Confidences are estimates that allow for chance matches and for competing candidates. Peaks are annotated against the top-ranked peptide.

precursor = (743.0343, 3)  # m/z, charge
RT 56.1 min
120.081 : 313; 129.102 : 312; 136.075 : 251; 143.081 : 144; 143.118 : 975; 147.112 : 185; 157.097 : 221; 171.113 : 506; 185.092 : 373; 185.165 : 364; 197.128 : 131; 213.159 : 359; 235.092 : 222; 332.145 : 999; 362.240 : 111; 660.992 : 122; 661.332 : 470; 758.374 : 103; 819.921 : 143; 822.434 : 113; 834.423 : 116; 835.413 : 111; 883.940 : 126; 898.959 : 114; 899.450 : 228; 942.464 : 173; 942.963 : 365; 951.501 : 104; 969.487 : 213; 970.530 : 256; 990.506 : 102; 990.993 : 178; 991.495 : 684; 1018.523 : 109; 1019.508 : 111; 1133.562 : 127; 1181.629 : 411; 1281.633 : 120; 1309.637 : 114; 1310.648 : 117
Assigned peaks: 235.092 y2+ +SE, 332.145 y3+ +P, 213.159 b2+ +LV, 970.530 b8+, 1181.629 b10+ +PN, 185.165 a2+, 120.081 imm F
Peptide call: LVFPERIDPNPVDSQSTPSE
Conf.: good, 90%
Mods: none
Calculated monoisotopic mass: 2226.0804 Da
Precursor mass error: +0.3 ppm
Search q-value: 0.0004
Protein: TIP41-like protein (Tiprl, Q8BH58)
Protein's organism: Mus musculus

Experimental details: The study's record names Homo sapiens and Mus musculus. Experimental condition: strain: C57BL/6; material: cerebellum; genotype: Sacs knockout; extract: whole tissue lysate (8 M urea); method: Orbitrap Exploris 480. The peptides result from digestion with trypsin. Acquired with HCD fragmentation.